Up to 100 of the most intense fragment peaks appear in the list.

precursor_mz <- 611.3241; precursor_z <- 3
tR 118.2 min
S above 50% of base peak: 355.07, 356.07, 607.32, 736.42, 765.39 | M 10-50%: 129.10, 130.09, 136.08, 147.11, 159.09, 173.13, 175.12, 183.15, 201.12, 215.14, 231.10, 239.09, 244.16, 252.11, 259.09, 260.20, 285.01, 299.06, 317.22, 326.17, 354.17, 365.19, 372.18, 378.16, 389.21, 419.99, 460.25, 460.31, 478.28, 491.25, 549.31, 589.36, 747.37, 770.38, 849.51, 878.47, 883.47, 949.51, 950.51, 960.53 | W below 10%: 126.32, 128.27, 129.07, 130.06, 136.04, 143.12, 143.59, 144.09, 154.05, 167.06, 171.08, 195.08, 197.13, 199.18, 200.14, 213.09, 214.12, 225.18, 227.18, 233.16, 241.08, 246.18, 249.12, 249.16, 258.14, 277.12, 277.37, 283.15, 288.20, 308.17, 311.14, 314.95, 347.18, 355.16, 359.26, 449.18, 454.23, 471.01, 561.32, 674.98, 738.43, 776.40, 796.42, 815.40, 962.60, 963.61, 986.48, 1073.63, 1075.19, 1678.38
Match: HNILATDLALYFANQK
ID confidence: fairly high
Modifications: none
Elemental formula: C84H130N22O24
Precursor mass error: -6.7 ppm
Matched intensity: 34%
Cleavages seen: 12 of 15
Order not shown by the fragments: H1-N2, T6-D7, N14-Q15
Annotation: 129.10 = y1-H2O, 130.09 = y1-NH3, 136.08 = immonium Y, 147.11 = y1, 252.11 = b2, 258.14 = y2-NH3, 347.18 = b3-H2O, 365.19 = b3, 389.21 = y3, 460.25 = y4, 478.28 = b4, 549.31 = b5, 607.32 = y5, 747.37 = b7-H2O, 765.39 = b7, 770.38 = y6, 878.47 = b8, 883.47 = y7, 949.51 = b9, 950.51 = b9 M+1
Likely also present: EELIFETLVK (2+, m/z 610.84): 246.18 = y2, 259.09 = b2, 359.26 = y3, 460.31 = y4, 589.36 = y5, 736.42 = y6, 849.51 = y7, 962.60 = y8

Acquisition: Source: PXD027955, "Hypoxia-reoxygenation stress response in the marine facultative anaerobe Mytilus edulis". Sample species: Mytilus edulis. Recorded for this sample: material: digestive gland mitochondria; extract: phosphoprotein enrichment; treatment: normoxic control. Digest: trypsin. Note that the instrument was Q Exactive.